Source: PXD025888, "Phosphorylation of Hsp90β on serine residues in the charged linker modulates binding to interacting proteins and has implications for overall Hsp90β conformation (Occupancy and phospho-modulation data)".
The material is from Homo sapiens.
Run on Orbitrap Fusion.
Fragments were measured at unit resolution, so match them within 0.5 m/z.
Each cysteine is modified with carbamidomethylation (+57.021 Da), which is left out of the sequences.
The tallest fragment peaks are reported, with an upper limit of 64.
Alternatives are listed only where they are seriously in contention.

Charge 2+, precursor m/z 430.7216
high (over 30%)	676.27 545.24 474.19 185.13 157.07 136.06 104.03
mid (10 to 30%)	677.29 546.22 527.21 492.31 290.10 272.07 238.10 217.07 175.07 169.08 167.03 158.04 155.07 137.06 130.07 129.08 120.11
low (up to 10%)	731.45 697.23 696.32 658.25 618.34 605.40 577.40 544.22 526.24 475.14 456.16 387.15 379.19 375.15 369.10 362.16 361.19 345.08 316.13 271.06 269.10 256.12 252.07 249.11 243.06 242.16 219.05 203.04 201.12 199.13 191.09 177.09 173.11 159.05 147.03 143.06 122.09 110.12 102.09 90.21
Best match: ALMASMAR(+10) [99%]
Modifications: a heavy SILAC label on R8
Molecular formula: C28[13C]6H63N7[15N]4O10S2
Theoretical neutral mass: 859.4283 Da
Share of listed intensity explained: 55%
Protein: Melanoma-associated antigen D2 (MAGED2, Q9UNF1)
Location: 208-215
Marked peaks:
ion	m/z
imm(M)	104.03
a2	157.07
b2-H2O or y1-H2O	167.03
y1 or b2	185.13
y2-H2O	238.10
y2	256.12
b3	316.13
b4-H2O or y3-H2O	369.10
y4	474.19
y4 13C	475.14
y5-H2O	527.21
y5	545.24
y5 13C	546.22
y6	676.27
y6 13C	677.29